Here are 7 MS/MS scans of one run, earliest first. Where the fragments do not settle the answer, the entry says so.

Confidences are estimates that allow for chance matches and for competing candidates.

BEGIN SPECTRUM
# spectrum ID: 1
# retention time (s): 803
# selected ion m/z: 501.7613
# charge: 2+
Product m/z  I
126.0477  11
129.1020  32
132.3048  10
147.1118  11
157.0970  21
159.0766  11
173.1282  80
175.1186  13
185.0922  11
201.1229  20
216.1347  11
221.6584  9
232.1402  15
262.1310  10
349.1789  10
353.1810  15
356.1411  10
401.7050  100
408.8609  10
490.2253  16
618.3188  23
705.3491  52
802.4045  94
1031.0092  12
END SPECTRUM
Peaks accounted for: 175.1186 y1+ | 232.1402 y2+ | 490.2253 y4+ | 618.3188 y5+ | 705.3491 y6+ | 353.1810 y6++ | 802.4045 y7+ | 401.7050 y7++ | 201.1229 b2+ | 173.1282 a2+ | 157.0970 int(PS-CO) | 185.0922 int(PS) | 216.1347 int(SK)
Rank 1: SIPSKEEGR (strong)

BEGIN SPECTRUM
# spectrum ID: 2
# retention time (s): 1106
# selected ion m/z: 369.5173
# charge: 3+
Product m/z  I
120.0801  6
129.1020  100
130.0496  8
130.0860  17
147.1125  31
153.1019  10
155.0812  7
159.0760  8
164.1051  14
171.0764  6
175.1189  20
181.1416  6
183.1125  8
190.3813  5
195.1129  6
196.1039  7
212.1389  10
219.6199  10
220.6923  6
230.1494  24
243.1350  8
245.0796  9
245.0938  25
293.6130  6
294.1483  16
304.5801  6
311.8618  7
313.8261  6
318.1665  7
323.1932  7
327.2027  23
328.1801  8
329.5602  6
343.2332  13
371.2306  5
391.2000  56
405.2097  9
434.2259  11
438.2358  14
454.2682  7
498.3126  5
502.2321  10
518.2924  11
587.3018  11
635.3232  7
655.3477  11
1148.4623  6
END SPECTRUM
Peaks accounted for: 147.1125 y1+ | 294.1483 y2+ | 391.2000 y3+ | 196.1039 y3++ | 230.1494 b2+ | 343.2332 b3+ | 587.3018 b5+ | 129.1020 y1-H2O+ | 130.0860 y1-NH3+ | 327.2027 y3-CH4SO+ | 164.1051 y3-CH4SO++ | 502.2321 y4-H2O+ | 212.1389 b2-H2O+ | 454.2682 b4-H2O+ | 371.2306 int(KLE)
Rank 1: TKLEDEPM[Oxidation]K (strong)

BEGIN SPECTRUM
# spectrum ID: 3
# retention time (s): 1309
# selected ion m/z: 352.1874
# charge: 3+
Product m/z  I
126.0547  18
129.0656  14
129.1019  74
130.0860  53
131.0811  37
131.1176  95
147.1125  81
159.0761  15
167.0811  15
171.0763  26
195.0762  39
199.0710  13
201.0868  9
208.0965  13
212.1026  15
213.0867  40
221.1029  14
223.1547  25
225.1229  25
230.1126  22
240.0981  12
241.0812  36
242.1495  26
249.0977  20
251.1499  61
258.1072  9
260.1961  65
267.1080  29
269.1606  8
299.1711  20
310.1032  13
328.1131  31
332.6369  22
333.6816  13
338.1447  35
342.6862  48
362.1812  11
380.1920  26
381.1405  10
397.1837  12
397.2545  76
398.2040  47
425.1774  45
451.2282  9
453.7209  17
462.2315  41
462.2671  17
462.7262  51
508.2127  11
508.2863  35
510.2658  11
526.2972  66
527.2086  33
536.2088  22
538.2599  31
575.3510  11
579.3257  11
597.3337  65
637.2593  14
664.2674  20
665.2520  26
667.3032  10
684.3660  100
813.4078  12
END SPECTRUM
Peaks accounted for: 147.1125 y1+ | 260.1961 y2+ | 397.2545 y3+ | 526.2972 y4+ | 597.3337 y5+ | 299.1711 y5++ | 684.3660 y6+ | 342.6862 y6++ | 813.4078 y7+ | 242.1495 b2+ | 129.1019 y1-H2O+ | 130.0860 y1-NH3+ | 508.2863 y4-H2O+ | 579.3257 y5-H2O+ | 333.6816 y6-H2O++ | 398.2040 y7-H2O++ | 462.2315 y8-H2O++ | 462.7262 y8-NH3++ | 225.1229 b2-NH3+ | 131.0811 int(SA-CO) | 159.0761 int(SA) | 201.0868 int(AE) | 223.1547 int(HL-CO) | 230.1126 int(QE-CO) | 240.0981 int(QE-H2O) | 249.0977 int(EH-H2O) | 251.1499 int(HL) | 258.1072 int(QE) | 267.1080 int(EH) | 338.1447 int(AEH) | 362.1812 int(EHL-H2O) | 380.1920 int(EHL) | 425.1774 int(SAEH) | 451.2282 int(AEHL)
Rank 1: LQESAEHLK (very strong)

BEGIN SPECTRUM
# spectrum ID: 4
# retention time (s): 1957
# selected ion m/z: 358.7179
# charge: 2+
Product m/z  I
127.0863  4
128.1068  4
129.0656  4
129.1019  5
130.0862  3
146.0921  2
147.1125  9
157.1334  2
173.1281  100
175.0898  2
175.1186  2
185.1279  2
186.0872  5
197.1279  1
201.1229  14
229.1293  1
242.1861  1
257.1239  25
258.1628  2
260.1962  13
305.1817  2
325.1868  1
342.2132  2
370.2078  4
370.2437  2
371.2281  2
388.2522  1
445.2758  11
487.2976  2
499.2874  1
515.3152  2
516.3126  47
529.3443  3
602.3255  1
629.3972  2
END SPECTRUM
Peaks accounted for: 147.1125 y1+ | 260.1962 y2+ | 388.2522 y3+ | 445.2758 y4+ | 516.3126 y5+ | 629.3972 y6+ | 201.1229 b2+ | 129.1019 y1-H2O+ | 130.0862 y1-NH3+ | 242.1861 y2-H2O+ | 370.2437 y3-H2O+ | 371.2281 y3-NH3+ | 499.2874 y5-NH3+ | 173.1281 a2+ | 129.0656 int(AG) | 157.1334 int(LA-CO) | 185.1279 int(LA) | 186.0872 int(GQ) | 257.1239 int(AGQ) | 370.2078 int(LAGQ)
Rank 1: SLAGQLK (very strong)

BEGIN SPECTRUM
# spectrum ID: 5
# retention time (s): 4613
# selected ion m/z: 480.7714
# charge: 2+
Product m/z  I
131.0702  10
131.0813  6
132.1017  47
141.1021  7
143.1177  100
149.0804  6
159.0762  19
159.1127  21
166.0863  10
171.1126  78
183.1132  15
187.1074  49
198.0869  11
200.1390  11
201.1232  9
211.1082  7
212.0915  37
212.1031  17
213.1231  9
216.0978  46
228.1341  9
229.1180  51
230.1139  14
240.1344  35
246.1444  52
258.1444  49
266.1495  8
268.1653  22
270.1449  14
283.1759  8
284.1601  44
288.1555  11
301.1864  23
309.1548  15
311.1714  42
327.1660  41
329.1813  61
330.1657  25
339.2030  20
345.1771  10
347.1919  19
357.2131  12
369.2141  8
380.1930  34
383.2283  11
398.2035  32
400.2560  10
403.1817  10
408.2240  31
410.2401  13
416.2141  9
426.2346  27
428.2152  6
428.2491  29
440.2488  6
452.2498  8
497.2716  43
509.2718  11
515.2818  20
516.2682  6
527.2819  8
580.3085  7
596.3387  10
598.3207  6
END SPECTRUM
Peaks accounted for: 132.1017 y1+ | 246.1444 y2+ | 347.1919 y3+ | 171.1126 b2+ | 258.1444 b3+ | 329.1813 b4+ | 428.2491 b5+ | 515.2818 b6+ | 228.1341 y2-H2O+ | 229.1180 y2-NH3+ | 330.1657 y3-NH3+ | 516.2682 y5-NH3+ | 240.1344 b3-H2O+ | 311.1714 b4-H2O+ | 410.2401 b5-H2O+ | 497.2716 b6-H2O+ | 596.3387 b7-H2O+ | 143.1177 a2+ | 301.1864 a4+ | 400.2560 a5+ | 131.0813 int(AS-CO) | 159.0762 int(AS) | 159.1127 int(VS-CO) | 183.1132 int(VT-H2O) | 187.1074 int(VS) | 198.0869 int(TN-H2O) | 201.1232 int(VT) | 212.1031 int(ASA-H2O) | 216.0978 int(TN) | 230.1139 int(ASA) | 270.1449 int(SVT-H2O) | 288.1555 int(SVT) | 345.1771 int(SAVS) | 357.2131 int(AVSV)
Rank 1: VASAVSVTNL (very strong)

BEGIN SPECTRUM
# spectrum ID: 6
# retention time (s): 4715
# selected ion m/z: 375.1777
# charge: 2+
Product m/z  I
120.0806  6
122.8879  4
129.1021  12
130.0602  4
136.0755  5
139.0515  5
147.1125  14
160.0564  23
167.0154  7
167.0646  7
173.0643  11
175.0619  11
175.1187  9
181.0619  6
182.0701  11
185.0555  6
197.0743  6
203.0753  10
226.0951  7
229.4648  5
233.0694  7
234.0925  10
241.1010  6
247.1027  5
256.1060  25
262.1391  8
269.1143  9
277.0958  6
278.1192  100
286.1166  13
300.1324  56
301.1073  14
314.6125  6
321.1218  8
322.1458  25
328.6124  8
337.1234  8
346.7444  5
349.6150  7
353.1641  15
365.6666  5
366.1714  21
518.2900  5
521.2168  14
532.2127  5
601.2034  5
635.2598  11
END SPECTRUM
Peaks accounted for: no assignments
Rank 1: no reliable match

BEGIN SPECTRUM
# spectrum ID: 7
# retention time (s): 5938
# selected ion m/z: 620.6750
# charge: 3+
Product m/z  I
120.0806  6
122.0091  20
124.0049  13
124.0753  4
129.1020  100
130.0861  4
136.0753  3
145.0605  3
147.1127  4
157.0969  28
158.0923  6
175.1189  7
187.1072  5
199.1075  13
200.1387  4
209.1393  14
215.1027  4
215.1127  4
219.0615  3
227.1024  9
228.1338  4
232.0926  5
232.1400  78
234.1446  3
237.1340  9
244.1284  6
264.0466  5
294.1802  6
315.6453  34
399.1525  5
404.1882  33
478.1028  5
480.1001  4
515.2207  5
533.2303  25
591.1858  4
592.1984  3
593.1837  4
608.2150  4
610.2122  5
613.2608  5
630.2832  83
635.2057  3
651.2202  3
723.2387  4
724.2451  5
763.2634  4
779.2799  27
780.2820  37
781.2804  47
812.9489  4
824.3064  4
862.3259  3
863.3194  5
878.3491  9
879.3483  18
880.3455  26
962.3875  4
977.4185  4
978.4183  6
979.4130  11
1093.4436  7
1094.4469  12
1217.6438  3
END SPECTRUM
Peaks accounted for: no assignments
Rank 1: unassigned
Several fragments fit a peptide of similar m/z: GVSGSC[Methylthio]NIDVVC[Methylthio]PEGDGR/3 at m/z 619.25, with 157.0969 b2+ | 175.1189 y1+ | 232.1400 y2+ | 244.1284 b3+ | 404.1882 y4+ | 533.2303 y5+ | 630.2832 y6+ | 651.2202 b7+ | 779.2799 y7+ | 878.3491 y8+ | 977.4185 y9+

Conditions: Sampled organism(s): Marchantia polymorpha. Proteins were digested with trypsin. Precursors were fragmented using HCD; instrument: Orbitrap Exploris 480.